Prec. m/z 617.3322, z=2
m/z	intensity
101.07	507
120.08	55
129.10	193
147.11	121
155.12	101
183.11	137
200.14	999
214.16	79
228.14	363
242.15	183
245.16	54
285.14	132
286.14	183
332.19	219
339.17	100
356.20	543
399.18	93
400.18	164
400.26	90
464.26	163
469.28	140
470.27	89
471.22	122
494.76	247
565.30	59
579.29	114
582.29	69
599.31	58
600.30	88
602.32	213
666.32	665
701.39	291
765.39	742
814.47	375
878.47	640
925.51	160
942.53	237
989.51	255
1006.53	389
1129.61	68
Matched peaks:
* 101.07 = imm. Q
* 129.10 = y1-H2O
* 147.11 = y1
* 200.14 = a2
* 214.16 = internal-LQ-CO
* 228.14 = b2
* 242.15 = internal-LQ
* 339.17 = b3-NH3
* 356.20 = b3
* 400.26 = y4-CH4SO
* 464.26 = y4
* 469.28 = b4
* 494.76 = y9-H2O 2+
* 579.29 = y5
* 602.32 = y6-CH4SO
* 666.32 = y6
* 701.39 = y7-CH4SO
* 765.39 = y7
* 814.47 = y8-CH4SO
* 878.47 = y8
* 942.53 = y9-CH4SO
* 989.51 = y9-NH3
* 1006.53 = y9
Candidate: NLQLVSDM(+15.99)GLK
Certainty: secure, 99%
Calculated mass: 1232.6435 Da
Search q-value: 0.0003
From protein: Heterodisulfide reductase subunit B (C3Y92_00560, A0A4P6HX43)
Observed mass: 1232.650 Da

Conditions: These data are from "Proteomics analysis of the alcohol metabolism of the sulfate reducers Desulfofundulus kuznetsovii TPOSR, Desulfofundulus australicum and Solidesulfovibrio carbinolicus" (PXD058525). Sample details: material: cells; genotype: wild type; treatment: electron donor: ethanol; dose: 20 mM; medium: sulfate basal medium with cobalt and vitamin B12; time: mid-exponential phase. The digest was prepared with trypsin. Acquisition details: instrument Orbitrap Exploris 480, fragmentation HCD.